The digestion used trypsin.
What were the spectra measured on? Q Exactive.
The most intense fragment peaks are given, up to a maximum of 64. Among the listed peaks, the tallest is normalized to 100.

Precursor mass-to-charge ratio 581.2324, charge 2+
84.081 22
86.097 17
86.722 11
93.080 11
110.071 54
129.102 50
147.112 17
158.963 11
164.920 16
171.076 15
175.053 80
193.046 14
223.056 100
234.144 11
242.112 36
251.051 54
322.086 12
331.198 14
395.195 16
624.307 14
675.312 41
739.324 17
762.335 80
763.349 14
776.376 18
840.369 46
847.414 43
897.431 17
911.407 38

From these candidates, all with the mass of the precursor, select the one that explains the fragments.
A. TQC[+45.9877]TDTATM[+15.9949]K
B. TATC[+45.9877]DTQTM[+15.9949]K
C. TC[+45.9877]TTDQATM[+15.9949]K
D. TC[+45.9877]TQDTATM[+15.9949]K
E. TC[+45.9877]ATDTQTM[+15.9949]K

The answer is E.

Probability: 99%
Peak annotations: a2 (223.056); b2 (251.051); y1-H2O (129.102); y7 (840.369); y8-CH4SO (847.414); y8 (911.407); imm(K-NH3) (84.081); y7-CH4SO (776.376); y1 (147.112); y6 (739.324); y3 (395.195); y3-CH4SO (331.198); y5 (624.307); b3 (322.086)